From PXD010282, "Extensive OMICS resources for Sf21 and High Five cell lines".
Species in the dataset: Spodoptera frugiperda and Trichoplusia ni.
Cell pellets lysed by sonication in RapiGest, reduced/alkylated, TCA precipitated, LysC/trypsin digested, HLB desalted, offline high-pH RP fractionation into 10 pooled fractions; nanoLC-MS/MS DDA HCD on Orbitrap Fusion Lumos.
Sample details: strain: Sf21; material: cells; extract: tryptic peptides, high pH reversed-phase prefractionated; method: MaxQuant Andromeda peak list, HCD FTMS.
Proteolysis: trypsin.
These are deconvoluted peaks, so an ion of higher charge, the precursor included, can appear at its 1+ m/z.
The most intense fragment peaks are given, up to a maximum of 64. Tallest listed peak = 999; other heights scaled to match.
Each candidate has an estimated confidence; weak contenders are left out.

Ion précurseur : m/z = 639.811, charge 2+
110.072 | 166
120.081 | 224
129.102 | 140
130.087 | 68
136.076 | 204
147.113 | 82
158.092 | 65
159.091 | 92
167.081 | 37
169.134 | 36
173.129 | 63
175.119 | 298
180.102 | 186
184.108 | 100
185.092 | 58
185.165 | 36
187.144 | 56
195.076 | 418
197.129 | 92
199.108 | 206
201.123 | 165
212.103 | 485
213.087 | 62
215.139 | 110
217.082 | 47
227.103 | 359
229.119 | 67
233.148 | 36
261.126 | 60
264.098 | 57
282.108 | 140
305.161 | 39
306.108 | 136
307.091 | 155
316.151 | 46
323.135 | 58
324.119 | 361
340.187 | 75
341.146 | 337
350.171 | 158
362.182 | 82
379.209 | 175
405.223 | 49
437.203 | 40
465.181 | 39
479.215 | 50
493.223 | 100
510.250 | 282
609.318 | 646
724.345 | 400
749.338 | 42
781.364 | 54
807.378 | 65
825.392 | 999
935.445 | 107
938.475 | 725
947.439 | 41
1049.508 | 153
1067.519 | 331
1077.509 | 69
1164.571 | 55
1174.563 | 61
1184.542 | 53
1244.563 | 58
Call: NPEITDVMGFR
Reliability: 99%
Formula: C55H87N15O18S | Backbone bonds with an ion: 9 of 10 | Precursor neutral mass: 1277.607 Da | Order not shown by the fragments: G9-F10
Fragment annotation: 175.119 -> y_1 +R | 379.209 -> y_3 +GF | 510.250 -> y_4 +M | 609.318 -> y_5 +V | 305.161 -> y_5(2+) | 724.345 -> y_6 +D | 825.392 -> y_7 +T | 938.475 -> y_8 +I | 1067.519 -> y_9 +E | 1164.571 -> y_10 +P | 212.103 -> b_2 +NP | 341.146 -> b_3 +E | 158.092 -> y_1-17 | 362.182 -> y_3-17 | 493.223 -> y_4-17 | 807.378 -> y_7-18 | 1049.508 -> y_9-18 | 195.076 -> b_2-17 | 323.135 -> b_3-18 | 324.119 -> b_3-17 | 437.203 -> b_4-17 | 184.108 -> a_2 | 187.144 -> internal IT-28 | 197.129 -> internal IT-18 | 199.108 -> internal PE-28 | 215.139 -> internal IT | 217.082 -> internal TD | 227.103 -> internal PE | 316.151 -> internal TDV | 340.187 -> internal PEI | 120.081 -> immonium F